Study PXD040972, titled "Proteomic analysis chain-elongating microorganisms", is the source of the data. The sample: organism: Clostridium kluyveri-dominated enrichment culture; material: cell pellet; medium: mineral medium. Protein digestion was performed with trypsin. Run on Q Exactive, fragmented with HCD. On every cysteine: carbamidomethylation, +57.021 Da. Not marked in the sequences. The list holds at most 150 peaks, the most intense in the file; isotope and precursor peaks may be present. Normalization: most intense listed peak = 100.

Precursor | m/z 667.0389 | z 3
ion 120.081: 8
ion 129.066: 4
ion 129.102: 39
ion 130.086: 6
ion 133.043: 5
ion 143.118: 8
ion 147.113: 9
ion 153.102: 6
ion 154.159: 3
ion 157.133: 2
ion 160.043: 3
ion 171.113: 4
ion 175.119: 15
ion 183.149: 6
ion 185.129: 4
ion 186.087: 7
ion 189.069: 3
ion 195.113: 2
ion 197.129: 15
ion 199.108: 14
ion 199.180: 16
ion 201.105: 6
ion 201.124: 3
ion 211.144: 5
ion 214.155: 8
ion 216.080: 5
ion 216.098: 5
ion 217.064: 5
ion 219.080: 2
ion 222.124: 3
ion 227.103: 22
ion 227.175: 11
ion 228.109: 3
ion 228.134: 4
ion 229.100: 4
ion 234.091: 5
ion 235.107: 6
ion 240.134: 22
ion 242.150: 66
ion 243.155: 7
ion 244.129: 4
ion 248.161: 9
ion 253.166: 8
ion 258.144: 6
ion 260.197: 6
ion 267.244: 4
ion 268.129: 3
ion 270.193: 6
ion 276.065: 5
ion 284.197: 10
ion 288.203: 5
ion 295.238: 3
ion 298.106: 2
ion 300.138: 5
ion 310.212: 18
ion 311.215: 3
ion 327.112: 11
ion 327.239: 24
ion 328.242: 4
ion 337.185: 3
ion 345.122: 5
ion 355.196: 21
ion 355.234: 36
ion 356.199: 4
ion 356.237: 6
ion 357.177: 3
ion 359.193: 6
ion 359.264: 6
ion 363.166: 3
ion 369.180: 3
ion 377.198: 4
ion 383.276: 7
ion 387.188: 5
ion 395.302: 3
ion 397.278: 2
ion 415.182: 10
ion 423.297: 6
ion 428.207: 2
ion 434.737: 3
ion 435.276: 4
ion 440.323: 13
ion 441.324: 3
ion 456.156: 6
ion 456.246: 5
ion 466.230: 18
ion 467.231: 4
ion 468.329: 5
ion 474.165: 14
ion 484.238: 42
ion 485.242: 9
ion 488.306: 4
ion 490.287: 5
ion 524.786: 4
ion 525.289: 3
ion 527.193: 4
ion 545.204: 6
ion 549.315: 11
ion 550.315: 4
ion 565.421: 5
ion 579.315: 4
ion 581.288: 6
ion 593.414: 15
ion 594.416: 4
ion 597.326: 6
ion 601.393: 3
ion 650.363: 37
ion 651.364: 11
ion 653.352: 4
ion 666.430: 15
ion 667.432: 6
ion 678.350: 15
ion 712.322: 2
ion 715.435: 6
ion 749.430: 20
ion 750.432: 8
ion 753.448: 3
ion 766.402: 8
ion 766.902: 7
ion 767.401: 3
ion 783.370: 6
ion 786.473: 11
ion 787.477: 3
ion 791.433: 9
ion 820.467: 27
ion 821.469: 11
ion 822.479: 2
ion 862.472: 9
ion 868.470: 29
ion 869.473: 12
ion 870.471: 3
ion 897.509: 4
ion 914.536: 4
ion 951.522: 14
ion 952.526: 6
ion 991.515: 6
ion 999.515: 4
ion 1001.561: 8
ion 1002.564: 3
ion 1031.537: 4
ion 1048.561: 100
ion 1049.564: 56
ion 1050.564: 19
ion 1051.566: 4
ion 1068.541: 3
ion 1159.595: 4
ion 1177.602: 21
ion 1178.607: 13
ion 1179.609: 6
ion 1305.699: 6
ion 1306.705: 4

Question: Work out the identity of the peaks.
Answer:
175.119 → y1 +R
288.203 → y2 +I
435.276 → y3 +F
549.315 → y4 +N
650.363 → y5 +T
749.430 → y6 +V
820.467 → y7 +A
1048.561 → y9 +PM
524.786 → y9(2+)
1177.602 → y10 +E
1305.699 → y11 +K
653.352 → y11(2+)
766.402 → y13(2+) +PE
129.066 → b2 +AG
242.150 → b3 +I
355.234 → b4 +L
270.193 → y2-H2O
1031.537 → y9-NH3
1159.595 → y10-H2O
214.155 → a3
327.239 → a4
284.197 → int GIL
300.138 → int PMA
337.185 → int PEK-H2O
355.196 → int PEK
363.166 → int TNF
369.180 → int EKE-H2O
387.188 → int EKE
397.278 → int GILL
484.238 → int PEKE
120.081 → immonium F
243.155 → b3+i
328.242 → a4+i
356.199 → int PEK+i
356.237 → b4+i
485.242 → int PEKE+i
525.289 → y9(2+)+i
550.315 → y4+i
651.364 → y5+i
750.432 → y6+i
766.902 → y13(2+)+i
767.401 → y13(2+)+2i
821.469 → y7+i
822.479 → y7+2i
1049.564 → y9+i
1050.564 → y9+2i
1051.566 → y9+3i
1178.607 → y10+i
1179.609 → y10+2i
1306.705 → y11+i

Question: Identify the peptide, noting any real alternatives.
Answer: AGILLPEKEPMAVTNFIR
Assignment confidence: 0.99